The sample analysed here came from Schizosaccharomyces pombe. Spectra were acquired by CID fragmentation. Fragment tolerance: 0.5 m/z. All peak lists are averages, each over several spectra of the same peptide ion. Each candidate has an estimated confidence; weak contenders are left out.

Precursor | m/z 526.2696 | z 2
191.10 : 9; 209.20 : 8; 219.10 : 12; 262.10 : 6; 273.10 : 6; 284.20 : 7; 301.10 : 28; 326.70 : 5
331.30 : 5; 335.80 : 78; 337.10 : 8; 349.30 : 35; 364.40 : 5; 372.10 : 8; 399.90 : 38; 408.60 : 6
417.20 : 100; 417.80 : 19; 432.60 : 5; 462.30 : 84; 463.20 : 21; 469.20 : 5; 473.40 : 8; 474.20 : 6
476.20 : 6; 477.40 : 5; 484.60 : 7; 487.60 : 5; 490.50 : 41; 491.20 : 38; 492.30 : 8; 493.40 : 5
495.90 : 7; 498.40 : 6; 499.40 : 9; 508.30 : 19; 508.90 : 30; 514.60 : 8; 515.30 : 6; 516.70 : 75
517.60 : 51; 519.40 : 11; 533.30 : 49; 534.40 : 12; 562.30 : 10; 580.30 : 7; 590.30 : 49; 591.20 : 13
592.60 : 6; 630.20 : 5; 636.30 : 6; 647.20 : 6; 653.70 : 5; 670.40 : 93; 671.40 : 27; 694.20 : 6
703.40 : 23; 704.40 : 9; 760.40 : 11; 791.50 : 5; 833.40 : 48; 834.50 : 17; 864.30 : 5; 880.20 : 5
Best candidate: AFYHAISSR
Conf.: high
Other possibilities: none
Modified residues: none
Elemental formula: C48H70N14O13
Explained intensity: 56%
Protein: DNA-directed RNA polymerase I subunit rpa1 (rpa1, P15398)
Residues: 217-225
Organism: Schizosaccharomyces pombe
Order not fixed by the main ion series: A1-F2, S8-R9
Peaks accounted for: 191.10 -> a2; 219.10 -> b2; 262.10 -> y2; 335.80 -> y6^2; 349.30 -> y3; 417.20 -> y7^2; 462.30 -> y4; 463.20 -> y4+i; 515.30 -> y5-18; 519.40 -> b4; 533.30 -> y5; 534.40 -> y5+i; 562.30 -> a5; 590.30 -> b5; 591.20 -> b5+i; 670.40 -> y6; 671.40 -> y6+i; 703.40 -> b6; 704.40 -> b6+i; 833.40 -> y7; 834.50 -> y7+i